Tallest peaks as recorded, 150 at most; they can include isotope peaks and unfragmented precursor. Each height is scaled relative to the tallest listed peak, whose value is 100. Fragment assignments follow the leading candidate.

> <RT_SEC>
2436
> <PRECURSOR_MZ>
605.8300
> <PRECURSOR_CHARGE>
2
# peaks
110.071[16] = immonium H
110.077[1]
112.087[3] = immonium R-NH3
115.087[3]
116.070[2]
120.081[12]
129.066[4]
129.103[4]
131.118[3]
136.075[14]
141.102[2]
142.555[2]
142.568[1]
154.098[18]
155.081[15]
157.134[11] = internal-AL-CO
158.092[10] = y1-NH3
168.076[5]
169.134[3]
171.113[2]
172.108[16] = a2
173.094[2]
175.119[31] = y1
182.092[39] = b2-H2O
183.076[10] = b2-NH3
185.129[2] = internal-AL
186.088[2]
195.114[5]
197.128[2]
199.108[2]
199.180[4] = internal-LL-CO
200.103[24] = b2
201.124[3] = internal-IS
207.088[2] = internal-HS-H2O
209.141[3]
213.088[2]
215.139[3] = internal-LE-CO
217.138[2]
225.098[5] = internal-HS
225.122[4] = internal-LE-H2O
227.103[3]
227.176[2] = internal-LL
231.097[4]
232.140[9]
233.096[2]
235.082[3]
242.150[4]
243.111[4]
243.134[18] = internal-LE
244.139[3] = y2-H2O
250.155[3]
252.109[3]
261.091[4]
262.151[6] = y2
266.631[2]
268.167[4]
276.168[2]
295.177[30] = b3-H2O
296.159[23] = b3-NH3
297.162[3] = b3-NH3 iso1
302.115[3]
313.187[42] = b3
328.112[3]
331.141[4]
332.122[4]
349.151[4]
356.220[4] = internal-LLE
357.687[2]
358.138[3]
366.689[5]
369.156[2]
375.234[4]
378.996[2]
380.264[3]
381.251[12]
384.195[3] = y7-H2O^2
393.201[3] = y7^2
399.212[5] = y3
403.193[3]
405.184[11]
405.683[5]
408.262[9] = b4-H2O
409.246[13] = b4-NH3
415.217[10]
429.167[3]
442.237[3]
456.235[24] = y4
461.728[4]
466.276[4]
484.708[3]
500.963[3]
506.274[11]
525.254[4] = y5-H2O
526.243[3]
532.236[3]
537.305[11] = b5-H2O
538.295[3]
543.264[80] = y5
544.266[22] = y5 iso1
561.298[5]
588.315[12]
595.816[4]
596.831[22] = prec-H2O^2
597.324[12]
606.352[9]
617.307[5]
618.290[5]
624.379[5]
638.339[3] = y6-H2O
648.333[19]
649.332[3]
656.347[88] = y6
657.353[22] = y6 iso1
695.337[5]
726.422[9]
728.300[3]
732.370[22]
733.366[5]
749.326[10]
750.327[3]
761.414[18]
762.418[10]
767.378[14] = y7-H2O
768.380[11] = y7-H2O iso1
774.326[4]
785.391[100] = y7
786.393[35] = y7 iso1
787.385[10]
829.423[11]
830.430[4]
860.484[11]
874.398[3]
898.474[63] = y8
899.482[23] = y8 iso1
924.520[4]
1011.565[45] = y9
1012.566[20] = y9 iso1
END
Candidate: QALLEISGHSR - 99%
Calculated mass: 1209.6466 Da
Error: -0.9 ppm
Explained intensity: 66%
Bond coverage: 9 of 10
Protein match: MTOR-associated protein MEAK7 (MEAK7, Q6P9B6)
Protein positions: 434-444
Neutral mass: 1209.645 Da
Stretches of unproven order: Q1-A2

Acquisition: Origin (species): Homo sapiens. The peptide ions were fragmented by HCD.